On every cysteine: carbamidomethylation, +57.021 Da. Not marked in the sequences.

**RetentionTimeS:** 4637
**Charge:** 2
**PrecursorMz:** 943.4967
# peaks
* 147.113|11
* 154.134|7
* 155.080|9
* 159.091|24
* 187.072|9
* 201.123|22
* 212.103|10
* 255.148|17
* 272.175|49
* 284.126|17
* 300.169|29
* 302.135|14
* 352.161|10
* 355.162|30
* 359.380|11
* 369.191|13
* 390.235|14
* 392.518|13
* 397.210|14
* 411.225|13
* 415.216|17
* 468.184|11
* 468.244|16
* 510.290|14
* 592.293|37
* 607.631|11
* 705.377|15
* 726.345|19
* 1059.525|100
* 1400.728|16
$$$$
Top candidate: WLSVDILPGEAISN[Deamidated]GSVK (prob. 90%)
Modified residues: deamidation on N14
Elemental formula: C85H136N20O28
Share of listed intensity explained: 77%
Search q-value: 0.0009
From protein: Mitochondrial protein import protein mas5 (MMYC01_207369, A0A175VYP8)
Neutral mass: 1884.979 Da
Assigned peaks:
- y1, 147.113
- int(PG), 155.080
- Imm-W, 159.091
- int(GE), 187.072
- int(LS), 201.123
- a2, 272.175
- int(PGE), 284.126
- b2, 300.169
- int(SVD), 302.135
- int(PGEA), 355.162
- b3-H2O, 369.191
- y4, 390.235
- int(LPGE), 397.210
- int(LSVD), 415.216
- int(PGEAI), 468.244
- y6, 592.293
- y7, 705.377
- y11, 1059.525
- y14, 1400.728

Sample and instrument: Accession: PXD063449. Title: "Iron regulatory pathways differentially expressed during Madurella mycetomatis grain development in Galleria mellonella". Source species: Madurella mycetomatis. Sample details: strain: MM55; material: mycelia; treatment: iron limitation; time: 7 days; medium: iron-deplete yeast nitrogen base with glucose and glutamine, pH 6.5; extract: SDS lysate, FASP tryptic digest. Proteolysis: trypsin. The measurements used Q Exactive as the mass spectrometer and HCD for fragmentation.